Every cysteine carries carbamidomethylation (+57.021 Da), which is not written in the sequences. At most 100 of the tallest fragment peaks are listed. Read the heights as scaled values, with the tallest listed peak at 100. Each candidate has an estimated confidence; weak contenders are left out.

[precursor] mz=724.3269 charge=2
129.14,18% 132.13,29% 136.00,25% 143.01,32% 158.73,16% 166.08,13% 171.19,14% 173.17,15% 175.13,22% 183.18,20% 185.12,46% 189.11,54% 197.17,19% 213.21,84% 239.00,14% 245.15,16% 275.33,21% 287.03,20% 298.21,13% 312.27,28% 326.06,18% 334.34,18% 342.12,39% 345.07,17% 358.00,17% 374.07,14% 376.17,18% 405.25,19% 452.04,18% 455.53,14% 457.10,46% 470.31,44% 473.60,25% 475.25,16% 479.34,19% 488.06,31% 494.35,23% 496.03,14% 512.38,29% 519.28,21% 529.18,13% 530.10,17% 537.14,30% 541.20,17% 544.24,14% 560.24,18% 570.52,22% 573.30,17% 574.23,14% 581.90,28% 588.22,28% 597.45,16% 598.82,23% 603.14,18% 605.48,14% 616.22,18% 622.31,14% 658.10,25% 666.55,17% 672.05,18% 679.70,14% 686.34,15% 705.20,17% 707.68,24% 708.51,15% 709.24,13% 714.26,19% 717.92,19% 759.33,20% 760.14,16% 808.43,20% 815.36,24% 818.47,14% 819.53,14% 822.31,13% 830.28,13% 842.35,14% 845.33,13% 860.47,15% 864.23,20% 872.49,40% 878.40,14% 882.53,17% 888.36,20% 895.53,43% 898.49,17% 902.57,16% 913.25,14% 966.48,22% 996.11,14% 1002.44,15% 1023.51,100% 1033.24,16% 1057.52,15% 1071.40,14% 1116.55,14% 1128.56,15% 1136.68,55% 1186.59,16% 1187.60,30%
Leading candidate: LVEDMPDEQAMGL (0.90)
Mods: none | Elemental formula: C60H98N14O23S2 | Monoisotopic mass: 1446.6371 Da | Error: +1.5 ppm | Explained intensity: 19% | Peptide ends: one end was not made by the enzyme
Peaks accounted for:
y(1) 132.13
a(2) 185.12
y(2) 189.11
b(2) 213.21
b(3) 342.12
b(4) 457.10
y(5) 519.28
a(5) 560.24
b(5) 588.22
y(8) 860.47
b(9) 1057.52
b(10) 1128.56

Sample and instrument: Peptides were produced with trypsin as the protease. The spectra come from Orbitrap Fusion, and fragmentation was by HCD. Fragment m/z values are accurate only to about 0.5.